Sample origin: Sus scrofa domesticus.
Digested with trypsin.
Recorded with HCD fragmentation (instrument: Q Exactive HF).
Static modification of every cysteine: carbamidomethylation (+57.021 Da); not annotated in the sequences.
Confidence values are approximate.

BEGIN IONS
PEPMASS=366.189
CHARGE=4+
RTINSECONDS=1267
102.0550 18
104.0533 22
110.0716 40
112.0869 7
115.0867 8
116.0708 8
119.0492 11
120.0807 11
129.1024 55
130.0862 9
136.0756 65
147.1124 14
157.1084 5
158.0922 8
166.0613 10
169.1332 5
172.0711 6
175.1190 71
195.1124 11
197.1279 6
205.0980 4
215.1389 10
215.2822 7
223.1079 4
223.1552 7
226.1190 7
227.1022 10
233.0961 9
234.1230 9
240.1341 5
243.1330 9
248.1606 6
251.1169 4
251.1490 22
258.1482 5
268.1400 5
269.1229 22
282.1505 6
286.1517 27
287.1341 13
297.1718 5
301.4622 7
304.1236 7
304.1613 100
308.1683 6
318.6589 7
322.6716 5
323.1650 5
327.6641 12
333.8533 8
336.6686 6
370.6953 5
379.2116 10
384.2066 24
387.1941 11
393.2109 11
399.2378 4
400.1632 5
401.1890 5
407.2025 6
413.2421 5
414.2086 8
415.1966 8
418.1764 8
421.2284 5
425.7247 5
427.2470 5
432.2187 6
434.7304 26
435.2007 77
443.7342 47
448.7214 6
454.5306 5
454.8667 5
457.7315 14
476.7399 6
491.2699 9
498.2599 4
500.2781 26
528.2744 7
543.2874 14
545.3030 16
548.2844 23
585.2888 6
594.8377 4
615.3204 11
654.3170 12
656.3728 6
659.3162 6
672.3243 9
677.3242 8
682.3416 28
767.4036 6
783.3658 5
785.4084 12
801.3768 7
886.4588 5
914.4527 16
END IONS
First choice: IEREKEELMER
Estimated confidence: high
Explained intensity: 44%
Bond coverage: 9 of 10
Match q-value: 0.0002
Neutral mass: 1460.727 Da
What each peak is: imm. E = 102.06; imm. M = 104.05; imm. R-NH3 = 112.09; y1-H2O = 157.11; y1-NH3 = 158.09; y1 = 175.12; a2 = 215.14; b2 = 243.13; y2-H2O = 286.15; y2-NH3 = 287.13; y2 = 304.16; b6-H2O 2+ = 384.21; b6 2+ = 393.21; b3 = 399.24; y9 3+ = 407.20; y3-NH3 = 418.18; y3 = 435.20; b7-H2O 2+ = 448.72; b7 2+ = 457.73; a4 = 500.28; b4 = 528.27; internal EREK = 543.29; y4 = 548.28; b5 = 656.37; y5-H2O = 659.32; y5 = 677.32; b6-H2O = 767.40; b6 = 785.41; a7 = 886.46; b7 = 914.45